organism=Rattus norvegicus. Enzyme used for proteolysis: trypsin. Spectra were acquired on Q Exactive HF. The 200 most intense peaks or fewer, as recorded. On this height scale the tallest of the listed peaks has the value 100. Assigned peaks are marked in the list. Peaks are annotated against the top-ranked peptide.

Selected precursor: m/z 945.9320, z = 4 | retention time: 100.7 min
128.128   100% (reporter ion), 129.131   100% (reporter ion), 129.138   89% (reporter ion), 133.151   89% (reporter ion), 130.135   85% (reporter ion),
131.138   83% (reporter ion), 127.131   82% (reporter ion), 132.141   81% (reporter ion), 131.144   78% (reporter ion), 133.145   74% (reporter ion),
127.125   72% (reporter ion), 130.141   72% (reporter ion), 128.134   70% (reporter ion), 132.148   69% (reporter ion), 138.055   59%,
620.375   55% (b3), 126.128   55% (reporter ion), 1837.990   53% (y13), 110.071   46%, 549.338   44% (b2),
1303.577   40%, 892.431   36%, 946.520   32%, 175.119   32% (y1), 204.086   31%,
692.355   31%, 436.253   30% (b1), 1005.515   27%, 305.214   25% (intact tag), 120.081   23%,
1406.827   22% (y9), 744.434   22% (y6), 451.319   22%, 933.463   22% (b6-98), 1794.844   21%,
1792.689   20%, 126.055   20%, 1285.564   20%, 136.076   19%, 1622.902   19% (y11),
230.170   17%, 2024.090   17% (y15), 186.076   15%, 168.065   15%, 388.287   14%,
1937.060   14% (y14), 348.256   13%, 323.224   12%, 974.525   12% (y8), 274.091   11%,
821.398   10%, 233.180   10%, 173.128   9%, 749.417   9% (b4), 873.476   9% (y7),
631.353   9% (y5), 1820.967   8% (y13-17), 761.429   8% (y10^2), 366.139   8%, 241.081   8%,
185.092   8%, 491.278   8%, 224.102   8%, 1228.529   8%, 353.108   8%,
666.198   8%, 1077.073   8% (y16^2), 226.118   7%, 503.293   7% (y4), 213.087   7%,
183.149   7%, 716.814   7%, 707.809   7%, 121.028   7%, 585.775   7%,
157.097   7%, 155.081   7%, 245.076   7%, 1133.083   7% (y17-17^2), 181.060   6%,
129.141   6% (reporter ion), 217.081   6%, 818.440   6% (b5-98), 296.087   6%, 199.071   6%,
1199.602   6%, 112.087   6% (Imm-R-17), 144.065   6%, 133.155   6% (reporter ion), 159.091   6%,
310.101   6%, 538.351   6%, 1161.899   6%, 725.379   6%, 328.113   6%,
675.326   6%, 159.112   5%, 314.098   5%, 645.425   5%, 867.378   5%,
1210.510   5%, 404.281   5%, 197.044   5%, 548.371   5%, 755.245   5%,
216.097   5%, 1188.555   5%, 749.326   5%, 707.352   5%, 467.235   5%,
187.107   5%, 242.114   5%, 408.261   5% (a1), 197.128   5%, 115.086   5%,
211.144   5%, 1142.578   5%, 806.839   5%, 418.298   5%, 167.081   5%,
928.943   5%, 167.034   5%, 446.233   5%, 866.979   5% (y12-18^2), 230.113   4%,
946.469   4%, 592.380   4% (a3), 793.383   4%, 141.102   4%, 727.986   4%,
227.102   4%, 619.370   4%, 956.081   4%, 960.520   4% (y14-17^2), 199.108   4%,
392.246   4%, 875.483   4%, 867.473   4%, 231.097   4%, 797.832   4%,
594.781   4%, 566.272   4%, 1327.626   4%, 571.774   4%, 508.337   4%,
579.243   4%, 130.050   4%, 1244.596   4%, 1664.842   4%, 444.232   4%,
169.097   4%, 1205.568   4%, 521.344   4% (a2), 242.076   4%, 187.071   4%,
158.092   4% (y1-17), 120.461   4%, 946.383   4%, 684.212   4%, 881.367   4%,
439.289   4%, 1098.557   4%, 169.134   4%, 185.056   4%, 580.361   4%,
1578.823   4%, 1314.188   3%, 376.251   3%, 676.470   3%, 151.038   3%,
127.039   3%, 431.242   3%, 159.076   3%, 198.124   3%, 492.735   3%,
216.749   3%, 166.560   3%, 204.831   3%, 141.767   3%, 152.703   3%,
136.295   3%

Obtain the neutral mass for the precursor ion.
Using (m/z − 1.00728) × 4, the mass is 3779.699 Da.

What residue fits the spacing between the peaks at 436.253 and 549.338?
With a residue mass of 113.084, leucine or isoleucine (L/I) matches the gap of 113.085.

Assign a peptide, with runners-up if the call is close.
(+304.21)-MLAES(+79.97)DES(+79.97)GDEESVSQTDK(+304.21)TELQNTLR, firm

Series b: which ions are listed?
b1, b2, b3 and b4.